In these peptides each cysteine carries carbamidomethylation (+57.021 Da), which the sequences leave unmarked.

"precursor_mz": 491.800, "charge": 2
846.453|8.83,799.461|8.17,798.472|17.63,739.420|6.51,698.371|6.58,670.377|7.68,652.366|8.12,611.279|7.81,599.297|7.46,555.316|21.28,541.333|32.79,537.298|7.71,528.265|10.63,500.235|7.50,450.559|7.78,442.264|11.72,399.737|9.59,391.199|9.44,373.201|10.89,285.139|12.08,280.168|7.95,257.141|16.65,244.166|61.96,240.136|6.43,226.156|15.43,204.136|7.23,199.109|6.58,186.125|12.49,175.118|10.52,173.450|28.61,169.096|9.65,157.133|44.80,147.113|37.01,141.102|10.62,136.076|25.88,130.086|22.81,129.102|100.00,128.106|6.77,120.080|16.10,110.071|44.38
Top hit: AIKEPTVPK
Est. probability: 0.99
Next best: none found
Modifications: none
Theoretical neutral mass: 981.5859 Da
Explained intensity: 52%
Cleavages seen: 5 of 8
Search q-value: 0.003
Species: Fusobacterium nucleatum
Termini: one end was not made by the enzyme
Stretches of unproven order: A1-I2, P5-V7
Interpreted peaks:
129.102 → y1-18
130.086 → y1-17
147.113 → y1
157.133 → a2
226.156 → y2-18
244.166 → y2
399.737 → y7(2+)
442.264 → b4
541.333 → y5
652.366 → y6-18
670.377 → y6
798.472 → y7

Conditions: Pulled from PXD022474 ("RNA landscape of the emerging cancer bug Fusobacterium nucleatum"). The sample was taken from Fusobacterium nucleatum subsp. nucleatum ATCC 23726. Conditions of this sample: strain: ATCC 23726. Protease used: trypsin. Instrument: Orbitrap Fusion, HCD.